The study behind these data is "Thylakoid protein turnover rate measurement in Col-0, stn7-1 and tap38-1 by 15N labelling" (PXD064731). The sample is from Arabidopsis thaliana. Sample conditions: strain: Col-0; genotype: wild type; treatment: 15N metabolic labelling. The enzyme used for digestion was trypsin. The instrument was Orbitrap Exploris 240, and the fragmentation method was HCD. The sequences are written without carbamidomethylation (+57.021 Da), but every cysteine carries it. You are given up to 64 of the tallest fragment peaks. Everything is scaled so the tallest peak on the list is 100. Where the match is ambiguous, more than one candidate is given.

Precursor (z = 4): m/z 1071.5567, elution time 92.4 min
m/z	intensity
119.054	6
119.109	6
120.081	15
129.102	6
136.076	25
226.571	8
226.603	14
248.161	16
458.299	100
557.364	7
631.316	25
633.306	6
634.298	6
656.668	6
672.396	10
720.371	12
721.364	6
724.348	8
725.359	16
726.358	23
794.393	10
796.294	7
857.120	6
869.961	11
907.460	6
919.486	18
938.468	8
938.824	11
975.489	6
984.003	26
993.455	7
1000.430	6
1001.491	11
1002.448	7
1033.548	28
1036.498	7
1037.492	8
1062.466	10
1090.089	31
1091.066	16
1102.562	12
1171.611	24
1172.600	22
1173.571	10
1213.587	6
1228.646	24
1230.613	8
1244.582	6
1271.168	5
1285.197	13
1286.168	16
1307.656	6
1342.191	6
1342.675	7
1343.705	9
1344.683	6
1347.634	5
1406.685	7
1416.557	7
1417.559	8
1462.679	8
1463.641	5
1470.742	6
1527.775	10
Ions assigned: 248.161: y2, 458.299: y4, 557.364: y5, 672.396: y6, 1102.562: y10, 1230.613: y11, 1343.705: y12, 869.961: b16++, 919.486: b17++, 984.003: b18++, 1033.548: b19++, 1090.089: b20++, 1171.611: b21++, 1228.646: b22++, 1285.197: b23++, 857.120: b23+++, 1342.191: b24++, 1470.742: b26++, 129.102: y1-H2O, 1213.587: y11-NH3, 975.489: b18-NH3++, 120.081: F immonium, 136.076: Y immonium
Match: RAQEAVVN[Ammonia-loss]GRPFSETLVEVLYNINEQLQTDDVDVPLTK 15% / RAQ[Ammonia-loss]EAVVNGRPFSETLVEVLYNINEQLQTDDVDVPLTK 10%
The site of the modification is ambiguous.